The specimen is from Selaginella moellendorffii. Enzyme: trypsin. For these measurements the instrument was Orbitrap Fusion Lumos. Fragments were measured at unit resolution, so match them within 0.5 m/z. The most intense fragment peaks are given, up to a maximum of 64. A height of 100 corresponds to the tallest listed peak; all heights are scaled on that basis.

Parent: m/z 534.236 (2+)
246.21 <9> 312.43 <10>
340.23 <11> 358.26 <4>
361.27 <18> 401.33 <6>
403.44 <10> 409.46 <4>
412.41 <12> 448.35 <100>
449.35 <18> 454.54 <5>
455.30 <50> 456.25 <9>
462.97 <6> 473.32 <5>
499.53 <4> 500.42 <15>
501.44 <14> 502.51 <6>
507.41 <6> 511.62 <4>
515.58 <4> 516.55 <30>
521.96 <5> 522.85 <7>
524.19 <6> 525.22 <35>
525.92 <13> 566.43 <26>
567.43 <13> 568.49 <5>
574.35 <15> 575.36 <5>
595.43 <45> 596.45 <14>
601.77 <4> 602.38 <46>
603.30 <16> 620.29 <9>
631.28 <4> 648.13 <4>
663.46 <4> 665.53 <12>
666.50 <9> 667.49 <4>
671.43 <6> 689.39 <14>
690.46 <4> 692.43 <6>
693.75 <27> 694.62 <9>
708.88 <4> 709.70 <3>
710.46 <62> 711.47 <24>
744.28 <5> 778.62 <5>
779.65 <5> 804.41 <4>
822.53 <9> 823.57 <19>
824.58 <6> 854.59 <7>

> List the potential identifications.
EDIDFSDAR (almost certain, 99%)

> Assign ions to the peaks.
y2 (246.21) | b3-H2O (340.23) | b3 (358.26) | y3 (361.27) | y7^2+ (412.41) | y4 (448.35) | y4 iso1 (449.35) | b4-H2O (455.30) | b4-H2O iso1 (456.25) | b4 (473.32) | precursor-H2O^2+ (525.22) | y5 (595.43) | y5 iso1 (596.45) | b5-H2O (602.38) | b5-H2O iso1 (603.30) | b5 (620.29) | b6-H2O (689.39) | b6-H2O iso1 (690.46) | y6-H2O (692.43) | y6 (710.46) | y6 iso1 (711.47) | b7-H2O (804.41) | b7 (822.53) | y7 (823.57) | y7 iso1 (824.58)

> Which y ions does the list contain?
y2, y3, y4, y5, y6 and y7.

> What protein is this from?
PITH domain-containing protein (SELMODRAFT_182757, D8SUD4), residues 103 to 111; the same sequence is also encoded elsewhere (other genes: 1).

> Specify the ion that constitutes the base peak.
The identity of the m/z 448.35 peak is y4: the last 4 residues (SDAR), charge 1+.